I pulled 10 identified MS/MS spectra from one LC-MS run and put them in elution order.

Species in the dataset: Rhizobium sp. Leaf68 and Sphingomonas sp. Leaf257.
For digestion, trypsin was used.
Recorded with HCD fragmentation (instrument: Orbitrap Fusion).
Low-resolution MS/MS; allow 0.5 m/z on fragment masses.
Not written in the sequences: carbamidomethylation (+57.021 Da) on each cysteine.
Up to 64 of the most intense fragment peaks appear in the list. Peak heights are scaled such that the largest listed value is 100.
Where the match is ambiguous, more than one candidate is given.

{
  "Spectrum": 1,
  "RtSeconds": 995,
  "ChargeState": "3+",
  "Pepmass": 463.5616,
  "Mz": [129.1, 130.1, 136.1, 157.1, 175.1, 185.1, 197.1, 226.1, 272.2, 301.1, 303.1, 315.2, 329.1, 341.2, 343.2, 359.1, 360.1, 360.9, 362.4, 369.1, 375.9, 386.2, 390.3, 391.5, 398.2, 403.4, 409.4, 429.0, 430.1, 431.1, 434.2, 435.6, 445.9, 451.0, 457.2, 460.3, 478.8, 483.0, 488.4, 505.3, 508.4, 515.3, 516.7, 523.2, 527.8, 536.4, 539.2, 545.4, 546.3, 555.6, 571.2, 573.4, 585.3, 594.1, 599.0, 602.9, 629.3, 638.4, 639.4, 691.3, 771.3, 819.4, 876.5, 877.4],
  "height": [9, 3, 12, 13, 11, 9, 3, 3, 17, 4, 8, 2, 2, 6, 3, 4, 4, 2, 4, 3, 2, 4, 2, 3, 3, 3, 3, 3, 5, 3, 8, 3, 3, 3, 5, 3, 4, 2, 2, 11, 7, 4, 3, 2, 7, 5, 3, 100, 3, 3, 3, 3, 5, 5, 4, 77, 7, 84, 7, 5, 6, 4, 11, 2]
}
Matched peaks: 175.1: y1+, 303.1: y2+, 434.2: y3+, 505.3: y4+, 691.3: y6+, 819.4: y8+, 876.5: y9+, 545.4: y11++, 602.9: y12++, 638.4: y13++, 185.1: b2+, 272.2: a3+, 157.1: a2+ or y1-H2O+, 877.4: y9+ isotope
First choice: IADGRGGAGEAMQR, probability 99%
PTMs: none
Precursor mass error: +0.2 ppm
Intensity explained: 64%
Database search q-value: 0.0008

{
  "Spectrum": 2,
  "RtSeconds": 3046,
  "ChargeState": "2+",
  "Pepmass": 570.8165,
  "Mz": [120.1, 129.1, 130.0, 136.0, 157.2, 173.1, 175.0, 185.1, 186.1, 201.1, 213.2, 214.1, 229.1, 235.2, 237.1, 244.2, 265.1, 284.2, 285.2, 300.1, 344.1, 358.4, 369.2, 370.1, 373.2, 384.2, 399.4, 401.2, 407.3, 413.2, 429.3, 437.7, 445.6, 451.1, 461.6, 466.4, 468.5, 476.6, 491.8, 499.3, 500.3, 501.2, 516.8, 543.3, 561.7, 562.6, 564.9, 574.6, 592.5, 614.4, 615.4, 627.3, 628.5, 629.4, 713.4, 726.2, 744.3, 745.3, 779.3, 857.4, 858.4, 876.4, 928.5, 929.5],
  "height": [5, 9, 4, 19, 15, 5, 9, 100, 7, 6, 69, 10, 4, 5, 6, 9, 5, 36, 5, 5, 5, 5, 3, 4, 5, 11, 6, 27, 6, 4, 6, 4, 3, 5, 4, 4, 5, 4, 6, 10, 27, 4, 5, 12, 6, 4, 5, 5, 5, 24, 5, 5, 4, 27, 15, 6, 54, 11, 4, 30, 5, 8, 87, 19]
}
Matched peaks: 175.0: y1+, 401.2: y3+, 500.3: y4+, 629.4: y5+, 744.3: y6+, 857.4: y7+, 429.3: y7++, 928.5: y8+, 213.2: b2+, 284.2: b3+, 157.2: y1-H2O+, 384.2: y3-NH3+, 185.1: a2+, 369.2: a4+, 501.2: y4+ isotope, 745.3: y6+ isotope, 858.4: y7+ isotope, 929.5: y8+ isotope
First choice: VIAIDEVPER, probability 99%
PTMs: none
Precursor mass error: -0.2 ppm
Intensity explained: 65%
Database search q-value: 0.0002

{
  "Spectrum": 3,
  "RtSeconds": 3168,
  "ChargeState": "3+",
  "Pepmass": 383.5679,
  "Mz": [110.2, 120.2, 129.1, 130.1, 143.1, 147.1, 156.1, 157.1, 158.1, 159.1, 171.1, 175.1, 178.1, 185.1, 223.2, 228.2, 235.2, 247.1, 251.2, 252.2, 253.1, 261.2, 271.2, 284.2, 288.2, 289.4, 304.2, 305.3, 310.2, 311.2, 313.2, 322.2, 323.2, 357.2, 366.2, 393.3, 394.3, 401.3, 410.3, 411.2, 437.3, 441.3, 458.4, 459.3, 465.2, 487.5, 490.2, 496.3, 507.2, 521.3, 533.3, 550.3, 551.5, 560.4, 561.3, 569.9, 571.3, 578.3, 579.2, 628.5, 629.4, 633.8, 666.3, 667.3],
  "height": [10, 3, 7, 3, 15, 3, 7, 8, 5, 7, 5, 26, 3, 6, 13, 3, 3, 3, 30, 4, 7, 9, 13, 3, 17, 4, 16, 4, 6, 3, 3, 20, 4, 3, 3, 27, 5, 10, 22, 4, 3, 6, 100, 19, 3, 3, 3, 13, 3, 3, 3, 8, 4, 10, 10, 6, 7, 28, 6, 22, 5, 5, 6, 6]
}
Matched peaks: 175.1: y1+, 288.2: y2+, 401.3: y3+, 458.4: y4+, 571.3: y5+, 628.5: y6+, 251.2: b2+, 322.2: b3+, 393.3: b4+, 521.3: b5+, 261.2: b5++, 578.3: b6+, 157.1: y1-H2O+, 271.2: y2-NH3+, 304.2: b3-H2O+, 561.3: b6-NH3+, 223.2: a2+, 394.3: b4+ isotope, 459.3: y4+ isotope, 579.2: b6+ isotope, 629.4: y6+ isotope
First choice: HLAAQGLGLIR, probability 99%
PTMs: none
Precursor mass error: -0.6 ppm
Intensity explained: 63%
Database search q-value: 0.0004

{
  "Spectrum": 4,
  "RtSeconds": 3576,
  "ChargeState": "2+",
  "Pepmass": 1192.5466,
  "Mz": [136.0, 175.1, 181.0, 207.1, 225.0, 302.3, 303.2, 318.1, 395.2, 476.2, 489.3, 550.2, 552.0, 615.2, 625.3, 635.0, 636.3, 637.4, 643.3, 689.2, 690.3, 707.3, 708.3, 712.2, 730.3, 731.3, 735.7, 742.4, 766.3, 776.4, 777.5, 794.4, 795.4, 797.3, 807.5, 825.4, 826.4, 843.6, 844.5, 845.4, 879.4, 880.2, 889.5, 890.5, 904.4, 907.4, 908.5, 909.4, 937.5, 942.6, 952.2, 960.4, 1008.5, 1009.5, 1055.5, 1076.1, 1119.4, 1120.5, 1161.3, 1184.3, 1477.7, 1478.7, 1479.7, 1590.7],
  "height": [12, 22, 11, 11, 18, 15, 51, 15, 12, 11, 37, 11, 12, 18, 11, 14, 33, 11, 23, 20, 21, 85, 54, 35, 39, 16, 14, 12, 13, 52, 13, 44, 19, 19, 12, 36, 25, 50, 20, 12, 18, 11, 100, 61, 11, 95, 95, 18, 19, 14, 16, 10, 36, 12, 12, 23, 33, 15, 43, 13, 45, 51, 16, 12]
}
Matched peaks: 175.1: y1+, 303.2: y2+, 489.3: y4+, 636.3: y5+, 937.5: y8+, 1008.5: y9+, 1477.7: y14+, 1590.7: y15+, 794.4: b7+, 907.4: b8+, 1119.4: b10+, 690.3: y6-NH3+, 942.6: y18-H2O++, 776.4: b7-H2O+, 207.1: a2+, 766.3: a7+, 879.4: a8+, 707.3: y6+ or b6+, 136.0: immonium Y, 637.4: y5+ isotope, 777.5: b7-H2O+ isotope, 795.4: b7+ isotope, 1009.5: y9+ isotope, 1120.5: b10+ isotope, 1478.7: y14+ isotope
First choice: AYM[Oxidation]TSHSIPDGSIATEAFGEQR, probability 90%
PTMs: oxidation on M3
Precursor mass error: +1.5 ppm
Intensity explained: 44%
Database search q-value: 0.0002

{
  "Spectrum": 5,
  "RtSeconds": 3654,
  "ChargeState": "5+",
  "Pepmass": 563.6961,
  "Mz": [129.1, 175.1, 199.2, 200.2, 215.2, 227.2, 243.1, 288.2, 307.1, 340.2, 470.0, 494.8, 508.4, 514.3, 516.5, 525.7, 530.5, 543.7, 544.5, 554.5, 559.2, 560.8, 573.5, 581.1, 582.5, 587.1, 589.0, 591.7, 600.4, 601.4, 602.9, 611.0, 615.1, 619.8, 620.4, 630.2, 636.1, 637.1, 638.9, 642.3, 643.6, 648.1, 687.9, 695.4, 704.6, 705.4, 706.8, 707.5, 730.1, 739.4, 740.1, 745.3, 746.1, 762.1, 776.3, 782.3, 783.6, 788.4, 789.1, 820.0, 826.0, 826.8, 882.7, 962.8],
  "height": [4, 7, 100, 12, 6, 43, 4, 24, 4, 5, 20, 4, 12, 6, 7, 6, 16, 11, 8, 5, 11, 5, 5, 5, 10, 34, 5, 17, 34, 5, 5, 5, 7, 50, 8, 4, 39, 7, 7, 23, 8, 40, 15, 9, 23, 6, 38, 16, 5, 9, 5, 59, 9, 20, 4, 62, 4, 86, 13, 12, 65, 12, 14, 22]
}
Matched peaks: 175.1: y1+, 288.2: y2+, 514.3: y4+, 543.7: y9++, 600.4: y10++, 636.1: y11++, 762.1: y13++, 882.7: y15++, 962.8: y16++, 642.3: y16+++, 687.9: y17+++, 706.8: y18+++, 745.3: y19+++, 788.4: y20+++, 227.2: b2+, 340.2: b3+, 582.5: b5+, 199.2: a2+, 470.0: y12+++ or b12+++, 508.4: y8++ or y13+++, 695.4: b12-H2O++ or y12-H2O++, 704.6: y12++ or b12++, 826.0: y14++ or y21+++
First choice: LLLLEDGHCLKDHALAACNRPELR, probability 99%
PTMs: only the fixed ones
Precursor mass error: +0.4 ppm
Intensity explained: 60%
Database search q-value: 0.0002

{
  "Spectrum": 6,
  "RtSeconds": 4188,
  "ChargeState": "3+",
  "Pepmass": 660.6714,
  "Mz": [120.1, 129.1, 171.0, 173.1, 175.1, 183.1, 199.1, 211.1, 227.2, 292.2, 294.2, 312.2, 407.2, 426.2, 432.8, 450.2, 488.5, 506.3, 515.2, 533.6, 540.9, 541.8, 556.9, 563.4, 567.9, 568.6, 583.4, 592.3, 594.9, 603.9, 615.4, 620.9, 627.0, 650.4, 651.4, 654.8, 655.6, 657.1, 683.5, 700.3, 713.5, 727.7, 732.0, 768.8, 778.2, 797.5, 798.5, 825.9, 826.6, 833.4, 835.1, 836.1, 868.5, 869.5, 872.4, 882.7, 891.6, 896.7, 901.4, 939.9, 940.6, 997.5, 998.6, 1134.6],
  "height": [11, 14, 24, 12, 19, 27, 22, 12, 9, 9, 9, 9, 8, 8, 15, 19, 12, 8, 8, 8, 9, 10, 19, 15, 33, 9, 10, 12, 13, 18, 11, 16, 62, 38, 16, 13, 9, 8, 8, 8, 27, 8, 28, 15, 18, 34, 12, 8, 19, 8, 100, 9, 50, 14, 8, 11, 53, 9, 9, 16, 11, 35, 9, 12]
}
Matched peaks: 175.1: y1+, 450.2: y3+, 563.4: y4+, 650.4: y5+, 797.5: y6+, 868.5: y7+, 997.5: y8+, 1134.6: y9+, 567.9: y9++, 713.5: y11++, 778.2: y12++, 835.1: y13++, 891.6: y14++, 939.9: y15++, 627.0: y15+++, 199.1: b2+, 312.2: b3+, 426.2: b4+, 556.9: b9++, 592.3: b10++, 294.2: b3-H2O+, 583.4: b10-H2O++, 657.1: b11-H2O++, 654.8: p-H2O+++, 120.1: immonium F, 651.4: y5+ isotope, 798.5: y6+ isotope, 869.5: y7+ isotope, 998.6: y8+ isotope
First choice: TPINEYKHEAFSLFQR, probability 99%
PTMs: none
Precursor mass error: +1.1 ppm
Intensity explained: 63%
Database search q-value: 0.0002

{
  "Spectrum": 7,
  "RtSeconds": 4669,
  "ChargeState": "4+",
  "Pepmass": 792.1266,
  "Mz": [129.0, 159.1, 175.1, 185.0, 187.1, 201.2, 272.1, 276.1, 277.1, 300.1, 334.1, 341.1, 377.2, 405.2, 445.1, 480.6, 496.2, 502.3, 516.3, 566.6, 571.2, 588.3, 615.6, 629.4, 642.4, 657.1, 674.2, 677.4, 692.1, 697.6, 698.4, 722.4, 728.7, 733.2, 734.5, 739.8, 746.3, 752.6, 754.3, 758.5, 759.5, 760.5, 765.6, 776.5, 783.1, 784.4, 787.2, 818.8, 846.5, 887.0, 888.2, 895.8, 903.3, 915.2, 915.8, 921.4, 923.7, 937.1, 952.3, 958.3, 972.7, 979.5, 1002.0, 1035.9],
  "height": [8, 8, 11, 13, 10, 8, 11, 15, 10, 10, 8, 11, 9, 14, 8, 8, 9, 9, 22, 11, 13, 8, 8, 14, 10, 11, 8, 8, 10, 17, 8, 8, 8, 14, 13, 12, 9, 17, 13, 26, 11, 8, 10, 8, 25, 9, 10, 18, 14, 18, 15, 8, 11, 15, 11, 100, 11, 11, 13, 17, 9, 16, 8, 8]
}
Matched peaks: 175.1: y1+, 445.1: y4+, 516.3: y5+, 629.4: y6+, 758.5: y7+, 972.7: y9+, 887.0: y17++, 979.5: y19++, 921.4: y26+++, 129.0: b2+, 276.1: b3+, 405.2: b4+, 502.3: b5+, 377.2: a4+, 759.5: y7+ isotope
First choice: AGM[Oxidation]EPSDIDYINAHGTSTMADTIELAAAKR, probability 99%
PTMs: oxidation on M3
Precursor mass error: +0.6 ppm
Intensity explained: 35%
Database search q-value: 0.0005

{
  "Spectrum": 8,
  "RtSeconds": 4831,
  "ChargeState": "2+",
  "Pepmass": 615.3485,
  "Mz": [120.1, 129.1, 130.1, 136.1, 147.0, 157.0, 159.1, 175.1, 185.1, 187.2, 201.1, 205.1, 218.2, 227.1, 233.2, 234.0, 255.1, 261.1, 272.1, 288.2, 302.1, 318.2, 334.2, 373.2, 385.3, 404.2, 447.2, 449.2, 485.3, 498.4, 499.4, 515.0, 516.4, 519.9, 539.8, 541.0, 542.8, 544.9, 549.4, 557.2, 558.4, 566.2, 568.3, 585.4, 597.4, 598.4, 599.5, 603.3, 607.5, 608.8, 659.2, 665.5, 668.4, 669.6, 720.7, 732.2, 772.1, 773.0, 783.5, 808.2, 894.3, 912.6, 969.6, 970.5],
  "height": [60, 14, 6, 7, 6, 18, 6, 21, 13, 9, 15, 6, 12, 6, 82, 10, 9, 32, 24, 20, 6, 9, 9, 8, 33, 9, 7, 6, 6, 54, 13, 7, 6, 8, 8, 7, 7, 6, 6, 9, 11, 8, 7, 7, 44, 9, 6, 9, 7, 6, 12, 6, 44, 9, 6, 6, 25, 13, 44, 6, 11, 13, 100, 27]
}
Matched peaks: 175.1: y1+, 272.1: y2+, 385.3: y3+, 498.4: y4+, 597.4: y5+, 668.4: y6+, 783.5: y7+, 912.6: y8+, 969.6: y9+, 485.3: y9++, 261.1: b2+, 318.2: b3+, 447.2: b4+, 157.0: y1-H2O+, 255.1: y2-NH3+, 233.2: a2+, 120.1: immonium F, 499.4: y4+ isotope, 598.4: y5+ isotope, 669.6: y6+ isotope, 970.5: y9+ isotope
First choice: LFGEDAVILPR, probability 99%
PTMs: none
Precursor mass error: +0.7 ppm
Intensity explained: 64%
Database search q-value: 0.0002

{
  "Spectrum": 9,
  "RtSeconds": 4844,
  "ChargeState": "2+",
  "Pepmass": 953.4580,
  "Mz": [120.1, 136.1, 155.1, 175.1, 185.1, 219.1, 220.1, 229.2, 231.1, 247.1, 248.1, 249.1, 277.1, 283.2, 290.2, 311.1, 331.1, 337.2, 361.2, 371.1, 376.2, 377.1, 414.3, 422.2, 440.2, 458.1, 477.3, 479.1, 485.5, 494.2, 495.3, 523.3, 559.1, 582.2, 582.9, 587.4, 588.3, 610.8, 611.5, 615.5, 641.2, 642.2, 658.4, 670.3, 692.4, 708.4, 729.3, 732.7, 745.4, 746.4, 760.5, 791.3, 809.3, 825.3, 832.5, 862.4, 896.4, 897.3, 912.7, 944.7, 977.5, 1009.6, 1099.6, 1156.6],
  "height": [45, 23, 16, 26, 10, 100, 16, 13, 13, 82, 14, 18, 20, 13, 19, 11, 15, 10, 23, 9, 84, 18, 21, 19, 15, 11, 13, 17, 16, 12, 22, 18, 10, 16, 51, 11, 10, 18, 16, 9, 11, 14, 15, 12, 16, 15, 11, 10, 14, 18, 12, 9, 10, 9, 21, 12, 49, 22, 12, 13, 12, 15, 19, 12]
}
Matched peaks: 175.1: y1+, 290.2: y2+, 361.2: y3+, 809.3: y7+, 896.4: y8+, 1009.6: y9+, 610.8: y12++, 692.4: y13++, 247.1: b2+, 376.2: b3+, 523.3: b4+, 791.3: y7-H2O+, 229.2: b2-H2O+, 219.1: a2+, 495.3: a4+, 658.4: a5+, 944.7: p-H2O++, 136.1: immonium Y, 377.1: b3+ isotope, 897.3: y8+ isotope
First choice: FVEFYGPGLSSM[Oxidation]TLADR, probability 99%
PTMs: oxidation on M12
Precursor mass error: +1.9 ppm
Intensity explained: 47%
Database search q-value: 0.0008

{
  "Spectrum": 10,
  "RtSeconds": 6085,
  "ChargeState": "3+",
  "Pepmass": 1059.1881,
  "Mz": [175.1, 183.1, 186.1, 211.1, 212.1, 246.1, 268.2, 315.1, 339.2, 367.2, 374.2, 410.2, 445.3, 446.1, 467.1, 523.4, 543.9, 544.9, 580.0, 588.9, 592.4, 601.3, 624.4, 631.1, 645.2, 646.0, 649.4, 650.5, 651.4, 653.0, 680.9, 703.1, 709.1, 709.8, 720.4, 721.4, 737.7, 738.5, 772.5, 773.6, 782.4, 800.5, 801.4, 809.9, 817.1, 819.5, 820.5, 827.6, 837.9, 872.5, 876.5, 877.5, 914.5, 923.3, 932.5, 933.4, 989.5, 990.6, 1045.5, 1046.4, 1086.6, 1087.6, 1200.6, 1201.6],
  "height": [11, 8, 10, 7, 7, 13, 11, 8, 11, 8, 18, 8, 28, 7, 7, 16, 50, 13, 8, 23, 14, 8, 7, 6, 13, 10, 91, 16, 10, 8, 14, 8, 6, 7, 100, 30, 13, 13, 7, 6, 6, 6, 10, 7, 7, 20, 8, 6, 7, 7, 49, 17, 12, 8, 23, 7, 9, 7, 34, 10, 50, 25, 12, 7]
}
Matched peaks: 175.1: y1+, 246.1: y2+, 374.2: y3+, 445.3: y4+, 592.4: y5+, 649.4: y6+, 720.4: y7+, 819.5: y8+, 410.2: y8++, 876.5: y9+, 989.5: y10+, 1086.6: y11+, 543.9: y11++, 1200.6: y12+, 523.4: b9++, 588.9: b10++, 645.2: b11++, 680.9: b12++, 837.9: b16++, 801.4: y8-H2O+, 914.5: b8-H2O+, 872.5: b17-H2O++, 1045.5: b9+ or b20++, 446.1: y4+ isotope, 650.5: y6+ isotope, 721.4: y7+ isotope, 820.5: y8+ isotope, 877.5: y9+ isotope, 990.6: y10+ isotope, 1087.6: y11+ isotope, 1201.6: y12+ isotope
First choice: MIRDDDADIMLAGGAESTINPLGVAGFAQAR, probability 99%
PTMs: none
Precursor mass error: -0.4 ppm
Intensity explained: 71%
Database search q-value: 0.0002